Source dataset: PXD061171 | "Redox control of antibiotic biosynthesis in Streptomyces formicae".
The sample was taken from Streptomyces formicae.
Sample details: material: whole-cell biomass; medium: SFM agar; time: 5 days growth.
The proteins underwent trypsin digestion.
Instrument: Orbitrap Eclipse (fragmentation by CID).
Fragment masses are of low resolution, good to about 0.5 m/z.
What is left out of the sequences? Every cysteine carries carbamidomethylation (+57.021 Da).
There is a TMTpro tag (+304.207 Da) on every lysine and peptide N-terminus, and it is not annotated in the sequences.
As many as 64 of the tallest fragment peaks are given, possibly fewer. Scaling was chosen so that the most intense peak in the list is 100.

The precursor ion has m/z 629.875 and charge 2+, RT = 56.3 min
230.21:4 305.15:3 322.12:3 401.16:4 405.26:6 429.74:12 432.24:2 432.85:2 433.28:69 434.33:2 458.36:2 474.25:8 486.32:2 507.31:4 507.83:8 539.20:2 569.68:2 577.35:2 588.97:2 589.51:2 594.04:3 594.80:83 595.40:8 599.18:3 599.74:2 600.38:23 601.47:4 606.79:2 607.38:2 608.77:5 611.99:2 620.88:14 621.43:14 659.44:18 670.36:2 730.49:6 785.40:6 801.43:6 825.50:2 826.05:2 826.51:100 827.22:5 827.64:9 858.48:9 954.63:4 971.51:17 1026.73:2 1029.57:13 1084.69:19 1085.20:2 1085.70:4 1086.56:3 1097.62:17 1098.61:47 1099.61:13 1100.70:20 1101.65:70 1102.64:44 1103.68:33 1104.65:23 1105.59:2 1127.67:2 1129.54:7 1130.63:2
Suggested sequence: QPEAAGLIR
Confidence: 99%
Other possibilities: none close
Intensity explained: 37% | Bond coverage: 7 of 8 | From protein: ATP synthase subunit c (atpE, A0A291QG89) | Protein's organism: Streptomyces formicae | Precursor neutral mass: 1257.735 Da | Order not fixed by the main ion series: P2-E3
Peak labels:
230.21 4 ?
305.15 3 ?
322.12 3 ?
401.16 4 y3
405.26 6 a1
429.74 12 ?
432.24 2 ?
432.85 2 ?
433.28 69 b1
434.33 2 b1 iso1
458.36 2 y4
474.25 8 ?
486.32 2 ?
507.31 4 ?
507.83 8 ?
539.20 2 ?
569.68 2 ?
577.35 2 ?
588.97 2 ?
589.51 2 ?
594.04 3 ?
594.80 83 ?
595.40 8 ?
599.18 3 ?
599.74 2 ?
600.38 23 y6
601.47 4 y6 iso1
606.79 2 ?
607.38 2 ?
608.77 5 ?
611.99 2 ?
620.88 14 p-H2O++
621.43 14 ?
659.44 18 b3
670.36 2 ?
730.49 6 b4
785.40 6 ?
801.43 6 b5
825.50 2 ?
826.05 2 ?
826.51 100 y8
827.22 5 ?
827.64 9 ?
858.48 9 b6
954.63 4 b7-NH3
971.51 17 b7
1026.73 2 ?
1029.57 13 ?
1084.69 19 b8
1085.20 2 ?
1085.70 4 ?
1086.56 3 ?
1097.62 17 ?
1098.61 47 ?
1099.61 13 ?
1100.70 20 ?
1101.65 70 ?
1102.64 44 ?
1103.68 33 ?
1104.65 23 ?
1105.59 2 ?
1127.67 2 ?
1129.54 7 ?
1130.63 2 ?